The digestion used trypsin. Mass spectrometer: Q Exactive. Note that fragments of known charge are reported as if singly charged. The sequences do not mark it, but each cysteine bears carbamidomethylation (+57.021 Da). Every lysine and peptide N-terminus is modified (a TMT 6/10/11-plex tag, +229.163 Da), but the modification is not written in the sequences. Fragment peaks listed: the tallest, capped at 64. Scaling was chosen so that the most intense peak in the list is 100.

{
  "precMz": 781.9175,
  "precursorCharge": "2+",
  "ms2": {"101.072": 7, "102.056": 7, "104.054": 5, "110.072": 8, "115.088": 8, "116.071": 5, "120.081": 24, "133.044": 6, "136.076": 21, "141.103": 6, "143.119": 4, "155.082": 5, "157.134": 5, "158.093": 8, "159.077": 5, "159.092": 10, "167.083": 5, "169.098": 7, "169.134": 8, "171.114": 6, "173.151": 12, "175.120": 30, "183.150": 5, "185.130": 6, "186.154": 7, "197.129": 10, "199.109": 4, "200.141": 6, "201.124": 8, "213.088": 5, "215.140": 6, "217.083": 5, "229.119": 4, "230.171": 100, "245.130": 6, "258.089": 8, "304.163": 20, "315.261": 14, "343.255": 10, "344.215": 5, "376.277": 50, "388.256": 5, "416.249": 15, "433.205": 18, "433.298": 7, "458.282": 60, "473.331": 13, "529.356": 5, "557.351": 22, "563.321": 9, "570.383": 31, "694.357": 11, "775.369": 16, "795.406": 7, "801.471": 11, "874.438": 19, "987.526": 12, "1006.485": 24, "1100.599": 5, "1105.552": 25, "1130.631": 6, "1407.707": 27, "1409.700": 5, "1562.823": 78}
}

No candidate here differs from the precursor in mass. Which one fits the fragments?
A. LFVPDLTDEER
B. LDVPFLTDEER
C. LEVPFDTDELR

Choice B, LDVPFLTDEER.

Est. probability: 90%
Competing matches: LDVPFITDEER (5%)
Peak assignments (first sequence):
ion	m/z
imm(E)	102.056
imm(F)	120.081
y1-NH3	158.093
y1	175.120
intact tag	230.171
y2	304.163
a1	315.261
b1	343.255
y3	433.205
b2	458.282
a3	529.356
b3	557.351
b5	801.471
y8	1006.485
y9	1105.552
b8	1130.631
prec	1562.823